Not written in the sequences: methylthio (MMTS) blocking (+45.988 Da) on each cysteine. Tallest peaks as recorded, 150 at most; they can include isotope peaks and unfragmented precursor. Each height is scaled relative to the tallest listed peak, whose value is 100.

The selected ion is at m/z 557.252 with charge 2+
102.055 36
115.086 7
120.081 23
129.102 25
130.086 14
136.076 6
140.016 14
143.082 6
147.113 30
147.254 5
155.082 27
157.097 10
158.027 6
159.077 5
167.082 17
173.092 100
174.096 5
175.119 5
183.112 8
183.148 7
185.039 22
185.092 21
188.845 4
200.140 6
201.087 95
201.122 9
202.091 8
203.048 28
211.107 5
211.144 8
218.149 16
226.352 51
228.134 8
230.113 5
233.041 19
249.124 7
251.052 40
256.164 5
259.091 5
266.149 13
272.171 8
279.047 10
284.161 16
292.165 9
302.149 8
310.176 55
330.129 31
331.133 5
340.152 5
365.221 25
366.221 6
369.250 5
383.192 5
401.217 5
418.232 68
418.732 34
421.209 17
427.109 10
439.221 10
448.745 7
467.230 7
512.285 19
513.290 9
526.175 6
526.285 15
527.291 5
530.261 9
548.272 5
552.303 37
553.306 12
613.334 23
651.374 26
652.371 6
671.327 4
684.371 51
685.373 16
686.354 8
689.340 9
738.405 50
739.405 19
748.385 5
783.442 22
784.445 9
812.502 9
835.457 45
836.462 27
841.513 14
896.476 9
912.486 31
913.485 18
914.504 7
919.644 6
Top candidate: ECPSVLEYK - 99%
Calculated mass: 1112.4882 Da
Intensity explained: 38%
From protein: Phosphoserine aminotransferase (PSAT1, Q9Y617)
Measured neutral mass: 1112.489 Da
Residues whose order the peaks leave open: E1-C2
Annotation:
m/z 147.11: y1
m/z 310.18: y2
m/z 439.22: y3
m/z 552.30: y4
m/z 651.37: y5
m/z 738.41: y6
m/z 835.46: y7
m/z 418.23: y7^2
m/z 279.05: b2
m/z 129.10: y1-H2O
m/z 130.09: y1-NH3
m/z 292.17: y2-H2O
m/z 421.21: y3-H2O
m/z 102.06: a1
m/z 251.05: a2
m/z 266.15: int. PSV-H2O
m/z 284.16: int. PSV
m/z 526.29: int. PSVLE
m/z 136.08: imm. Y
m/z 418.73: y7^2+i
m/z 527.29: int. PSVLE+i
m/z 553.31: y4+i
m/z 739.41: y6+i
m/z 836.46: y7+i

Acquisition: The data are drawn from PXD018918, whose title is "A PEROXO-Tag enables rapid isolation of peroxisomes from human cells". The sample was sourced from Homo sapiens. Protease: trypsin. For these measurements the instrument was Q Exactive HF-X.